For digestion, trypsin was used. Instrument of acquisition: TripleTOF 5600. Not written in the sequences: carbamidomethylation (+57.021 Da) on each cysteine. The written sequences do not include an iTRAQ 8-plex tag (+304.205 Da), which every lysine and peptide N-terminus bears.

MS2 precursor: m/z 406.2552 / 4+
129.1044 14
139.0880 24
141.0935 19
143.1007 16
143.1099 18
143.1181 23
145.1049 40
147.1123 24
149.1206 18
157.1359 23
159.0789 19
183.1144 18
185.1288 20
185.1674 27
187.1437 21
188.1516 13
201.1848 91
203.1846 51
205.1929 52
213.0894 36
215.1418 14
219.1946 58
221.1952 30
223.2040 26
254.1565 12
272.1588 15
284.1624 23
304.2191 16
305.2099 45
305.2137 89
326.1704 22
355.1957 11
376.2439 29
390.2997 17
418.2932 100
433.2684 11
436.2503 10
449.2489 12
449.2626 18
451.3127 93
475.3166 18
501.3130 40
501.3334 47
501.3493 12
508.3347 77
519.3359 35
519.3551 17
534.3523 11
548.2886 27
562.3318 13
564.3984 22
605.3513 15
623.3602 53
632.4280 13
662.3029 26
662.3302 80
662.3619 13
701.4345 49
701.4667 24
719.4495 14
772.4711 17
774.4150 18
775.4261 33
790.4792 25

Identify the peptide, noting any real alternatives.
AGDNILAVLK [almost certain, 99%]

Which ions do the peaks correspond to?
y1 (451.3127), b4 (662.3302), cleaved tag (305.2099), b5 (775.4261), b1 (376.2439), b3 (548.2886), y2 (564.3984), b2 (433.2684)

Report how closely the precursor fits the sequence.
Calculated m/z: 406.2579; error: -6.6 ppm.

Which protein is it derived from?
Endoplasmic reticulum metallopeptidase 1 (ERMP1, A0ABI7WP20), residues 371 to 380.

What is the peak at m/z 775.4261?
m/z 775.4261 = b5; the first 5 residues (AGDNI), charge 1+.